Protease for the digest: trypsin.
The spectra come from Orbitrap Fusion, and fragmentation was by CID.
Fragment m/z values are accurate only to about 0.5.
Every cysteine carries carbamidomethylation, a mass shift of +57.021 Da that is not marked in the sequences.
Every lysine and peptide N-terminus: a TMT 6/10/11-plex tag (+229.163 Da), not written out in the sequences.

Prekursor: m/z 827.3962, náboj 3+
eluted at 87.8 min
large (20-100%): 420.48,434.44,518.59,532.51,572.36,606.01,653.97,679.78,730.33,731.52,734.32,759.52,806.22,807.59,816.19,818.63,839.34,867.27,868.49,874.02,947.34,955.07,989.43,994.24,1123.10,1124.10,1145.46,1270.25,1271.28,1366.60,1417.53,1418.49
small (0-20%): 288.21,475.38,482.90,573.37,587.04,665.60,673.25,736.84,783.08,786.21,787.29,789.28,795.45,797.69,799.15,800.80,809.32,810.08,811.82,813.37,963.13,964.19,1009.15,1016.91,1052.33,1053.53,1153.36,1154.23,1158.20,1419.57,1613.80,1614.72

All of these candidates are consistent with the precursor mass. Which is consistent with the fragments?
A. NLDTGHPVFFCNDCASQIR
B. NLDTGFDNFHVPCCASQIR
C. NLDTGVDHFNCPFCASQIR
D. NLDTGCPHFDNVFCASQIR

A
Matched ions (b and y): 23 for A, 9 for B, 10 for C and 13 for D.

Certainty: 0.99
Identified fragments: y2 (288.21); y6 (734.32); y8 (963.13); y9 (1123.10); y10 (1270.25); y11 (1417.53); y13(2+) (807.59); y16(2+) (955.07); b3 (572.36); b4 (673.25); b5 (730.33); b6 (867.27); b6(2+) (434.44); b7(2+) (482.90); b8(2+) (532.51); b9(2+) (606.01); b10(2+) (679.78); b11(2+) (759.52); b12(2+) (816.19); b13(2+) (874.02); b15(2+) (989.43); b18(2+) (1153.36); b7-17 (947.34); y13 or b12-18 (1613.80); b3 iso1 (573.37); b5 iso1 (731.52); y8 iso1 (964.19); y9 iso1 (1124.10); y10 iso1 (1271.28)